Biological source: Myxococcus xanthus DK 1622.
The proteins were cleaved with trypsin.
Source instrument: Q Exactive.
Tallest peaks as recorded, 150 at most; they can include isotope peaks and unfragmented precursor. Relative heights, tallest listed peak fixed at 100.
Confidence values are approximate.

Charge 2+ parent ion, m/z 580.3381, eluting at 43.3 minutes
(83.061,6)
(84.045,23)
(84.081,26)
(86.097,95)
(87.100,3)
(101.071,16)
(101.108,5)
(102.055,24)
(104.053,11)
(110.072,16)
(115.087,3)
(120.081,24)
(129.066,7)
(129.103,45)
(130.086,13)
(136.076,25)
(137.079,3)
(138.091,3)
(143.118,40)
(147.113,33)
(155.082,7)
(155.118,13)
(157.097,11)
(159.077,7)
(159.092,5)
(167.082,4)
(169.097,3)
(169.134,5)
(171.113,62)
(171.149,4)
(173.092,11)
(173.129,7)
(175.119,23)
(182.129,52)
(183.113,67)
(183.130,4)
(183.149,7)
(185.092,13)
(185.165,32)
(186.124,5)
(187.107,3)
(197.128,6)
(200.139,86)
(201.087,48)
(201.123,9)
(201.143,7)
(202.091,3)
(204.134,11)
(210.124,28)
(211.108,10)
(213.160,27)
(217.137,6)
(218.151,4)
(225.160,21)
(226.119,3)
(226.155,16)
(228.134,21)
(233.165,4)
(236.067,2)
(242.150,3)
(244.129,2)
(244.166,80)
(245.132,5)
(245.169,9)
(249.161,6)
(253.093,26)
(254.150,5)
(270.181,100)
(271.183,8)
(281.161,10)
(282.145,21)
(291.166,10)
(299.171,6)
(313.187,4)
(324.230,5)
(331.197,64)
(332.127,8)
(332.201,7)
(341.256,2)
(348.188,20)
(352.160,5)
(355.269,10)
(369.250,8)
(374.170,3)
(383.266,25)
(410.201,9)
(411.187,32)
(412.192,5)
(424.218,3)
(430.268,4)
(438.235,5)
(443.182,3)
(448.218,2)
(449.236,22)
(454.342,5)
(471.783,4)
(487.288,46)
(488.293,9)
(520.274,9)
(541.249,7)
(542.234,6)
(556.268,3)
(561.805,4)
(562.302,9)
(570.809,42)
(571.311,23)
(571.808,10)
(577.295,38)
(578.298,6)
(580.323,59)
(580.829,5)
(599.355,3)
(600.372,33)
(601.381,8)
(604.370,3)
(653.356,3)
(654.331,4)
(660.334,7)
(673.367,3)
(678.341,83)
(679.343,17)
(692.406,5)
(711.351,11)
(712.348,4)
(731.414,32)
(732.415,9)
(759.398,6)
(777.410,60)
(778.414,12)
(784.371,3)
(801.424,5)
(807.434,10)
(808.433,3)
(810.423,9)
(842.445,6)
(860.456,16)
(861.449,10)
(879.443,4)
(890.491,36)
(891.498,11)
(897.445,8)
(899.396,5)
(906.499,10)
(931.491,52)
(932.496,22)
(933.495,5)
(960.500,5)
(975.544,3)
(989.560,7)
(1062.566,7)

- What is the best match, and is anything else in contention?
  {"GLVLVTGATGSGK": "confident"}

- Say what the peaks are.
  84.081 immonium K-17, 86.097 immonium L/I, 87.100 immonium L/I isotope, 101.108 immonium K, 129.103 y1-18, 130.086 y1-17, 143.118 a2, 147.113 y1, 171.113 b2, 186.124 y2-18, 187.107 y2-17, 204.134 y2, 270.181 b3, 271.183 b3 isotope, 291.166 y3, 348.188 y4, 355.269 a4, 383.266 b4, 449.236 y5, 520.274 y6, 577.295 y7, 578.298 y7 isotope, 660.334 y8-18, 678.341 y8, 679.343 y8 isotope, 759.398 y9-18, 777.410 y9, 778.414 y9 isotope, 890.491 y10, 891.498 y10 isotope, 989.560 y11

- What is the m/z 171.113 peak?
  Ion: b2. m/z: 171.113. Corresponds to the first 2 residues (GL), charge 1+.